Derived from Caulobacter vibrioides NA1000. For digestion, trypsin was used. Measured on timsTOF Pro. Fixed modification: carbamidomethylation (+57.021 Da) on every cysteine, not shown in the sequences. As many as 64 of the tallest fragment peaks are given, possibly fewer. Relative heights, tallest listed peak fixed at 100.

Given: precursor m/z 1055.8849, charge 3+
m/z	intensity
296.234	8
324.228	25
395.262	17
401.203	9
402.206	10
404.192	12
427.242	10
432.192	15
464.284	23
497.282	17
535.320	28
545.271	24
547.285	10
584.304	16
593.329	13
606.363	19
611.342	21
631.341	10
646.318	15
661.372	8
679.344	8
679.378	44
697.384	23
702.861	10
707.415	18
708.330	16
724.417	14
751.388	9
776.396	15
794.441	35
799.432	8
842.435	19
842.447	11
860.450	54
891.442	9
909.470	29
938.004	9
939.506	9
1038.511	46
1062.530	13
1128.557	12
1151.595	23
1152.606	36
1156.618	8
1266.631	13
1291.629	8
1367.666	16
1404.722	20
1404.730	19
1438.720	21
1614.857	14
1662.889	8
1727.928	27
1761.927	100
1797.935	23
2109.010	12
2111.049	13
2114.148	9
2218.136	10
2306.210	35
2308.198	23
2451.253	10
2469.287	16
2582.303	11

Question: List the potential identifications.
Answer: QTPVASIYPNGYLPIIATDIEDSTAAFGLK (0.98)

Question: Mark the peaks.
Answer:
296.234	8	n/a
324.228	25	int. LPI
395.262	17	n/a
401.203	9	int. IATD
402.206	10	n/a
404.192	12	n/a
427.242	10	n/a
432.192	15	n/a
464.284	23	y(4)
497.282	17	n/a
535.320	28	y(5)
545.271	24	int. PNGYL
547.285	10	n/a
584.304	16	b(6)
593.329	13	n/a
606.363	19	y(6)
611.342	21	int. PIIATD
631.341	10	int. PVASIY
646.318	15	n/a
661.372	8	n/a
679.344	8	n/a
679.378	44	b(7)-H2O
697.384	23	b(7)
702.861	10	n/a
707.415	18	y(7)
708.330	16	n/a
724.417	14	n/a
751.388	9	n/a
776.396	15	y(15)²⁺
794.441	35	y(8)
799.432	8	n/a
842.435	19	b(8)-H2O
842.447	11	n/a
860.450	54	b(8)
891.442	9	y(9)-H2O
909.470	29	y(9)
938.004	9	y(18)²⁺
939.506	9	b(9)-H2O
1038.511	46	y(10)
1062.530	13	n/a
1128.557	12	b(11)
1151.595	23	y(11)
1152.606	36	n/a
1156.618	8	n/a
1266.631	13	y(12)
1291.629	8	b(12)
1367.666	16	y(13)
1404.722	20	b(13)
1404.730	19	n/a
1438.720	21	y(14)
1614.857	14	b(15)
1662.889	8	n/a
1727.928	27	b(16)
1761.927	100	y(17)
1797.935	23	n/a
2109.010	12	n/a
2111.049	13	n/a
2114.148	9	n/a
2218.136	10	n/a
2306.210	35	y(22)
2308.198	23	n/a
2451.253	10	y(23)-H2O
2469.287	16	y(23)
2582.303	11	y(24)

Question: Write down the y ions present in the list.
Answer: y4, y5, y6, y7, y8, y9, y10, y11, y12, y13, y14, y15, y17, y18, y22, y23 and y24.

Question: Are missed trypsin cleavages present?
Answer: The peptide contains none.

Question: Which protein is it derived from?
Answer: TonB-dependent outer membrane receptor (CCNA_01738, A0A0H3C848), residues 306 to 335.